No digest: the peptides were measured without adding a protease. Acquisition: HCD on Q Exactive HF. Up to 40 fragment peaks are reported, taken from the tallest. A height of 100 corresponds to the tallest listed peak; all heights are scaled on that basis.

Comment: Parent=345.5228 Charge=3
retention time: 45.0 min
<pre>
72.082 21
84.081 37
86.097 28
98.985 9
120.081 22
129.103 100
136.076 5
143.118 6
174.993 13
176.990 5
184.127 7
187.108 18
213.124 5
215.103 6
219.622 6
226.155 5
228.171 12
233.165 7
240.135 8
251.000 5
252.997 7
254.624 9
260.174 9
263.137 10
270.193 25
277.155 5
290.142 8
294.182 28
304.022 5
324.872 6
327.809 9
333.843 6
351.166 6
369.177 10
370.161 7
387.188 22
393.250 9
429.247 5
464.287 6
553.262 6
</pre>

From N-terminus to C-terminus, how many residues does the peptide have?
9 residues long.

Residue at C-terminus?
Phenylalanine (F).

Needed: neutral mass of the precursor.
In daltons, 1033.547, from (m/z − 1.00728) × 3.

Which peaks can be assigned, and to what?
72.082 imm. V, 84.081 imm. K-17, 120.081 imm. F, 240.135 b2-18, 277.155 y2-17, 294.182 y2, 369.177 b3-18, 370.161 b3-17, 387.188 b3, 393.250 y3, 464.287 y4, 553.262 b5-18

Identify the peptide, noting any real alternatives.
KEEPSAVKF - firm, 99%

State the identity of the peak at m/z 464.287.
m/z 464.287 corresponds to y4, i.e. the last 4 residues (AVKF), charge 1+.

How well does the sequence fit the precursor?
The theoretical value, m/z 345.5221, yields a relative error of +2.1 ppm.

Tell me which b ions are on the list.
b3.

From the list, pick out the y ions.
y2, y3 and y4.